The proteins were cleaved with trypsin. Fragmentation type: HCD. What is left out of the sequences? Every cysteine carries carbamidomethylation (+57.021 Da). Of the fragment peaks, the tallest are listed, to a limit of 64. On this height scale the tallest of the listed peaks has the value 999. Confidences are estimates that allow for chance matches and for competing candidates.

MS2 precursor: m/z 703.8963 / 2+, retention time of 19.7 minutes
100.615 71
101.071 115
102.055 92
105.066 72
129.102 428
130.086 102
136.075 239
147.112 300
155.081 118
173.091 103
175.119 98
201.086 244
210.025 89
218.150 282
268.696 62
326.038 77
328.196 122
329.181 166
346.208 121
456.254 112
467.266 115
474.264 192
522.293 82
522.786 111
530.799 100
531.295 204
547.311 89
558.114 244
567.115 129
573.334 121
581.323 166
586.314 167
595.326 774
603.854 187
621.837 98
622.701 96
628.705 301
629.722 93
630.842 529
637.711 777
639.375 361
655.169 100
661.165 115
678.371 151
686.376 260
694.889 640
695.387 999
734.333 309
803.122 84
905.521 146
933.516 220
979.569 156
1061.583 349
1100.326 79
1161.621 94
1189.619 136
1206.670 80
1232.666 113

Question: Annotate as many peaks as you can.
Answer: y_1 at 147.112; y_2 at 218.150; y_3 at 346.208; y_4 at 474.264; y_5 at 573.334; y_8 at 979.569; y_9^2 at 547.311; y_10^2 at 603.854; y_11^2 at 639.375; b_2 at 201.086; b_8 at 933.516; b_8^2 at 467.266; b_9 at 1061.583; b_9^2 at 531.295; b_10^2 at 595.326; b_11^2 at 630.842; y_1-18 at 129.102; y_1-17 at 130.086; y_3-18 at 328.196; y_3-17 at 329.181; y_4-18 at 456.254; b_9-18^2 at 522.293; b_9-17^2 at 522.786; b_10-18^2 at 586.314; b_11-18^2 at 621.837; a_1 at 102.055; a_2 at 173.091; p-18^2 at 694.889; p-17^2 at 695.387; Imm-Q at 101.071

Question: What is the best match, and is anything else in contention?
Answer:
- EALNHRIVQQAK: almost certain, 99%

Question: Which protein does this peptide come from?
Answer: Unconventional myosin-Va (MYO5A, Q9Y4I1), residues 1039 to 1050.

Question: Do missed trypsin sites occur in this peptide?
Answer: 1, namely after R6.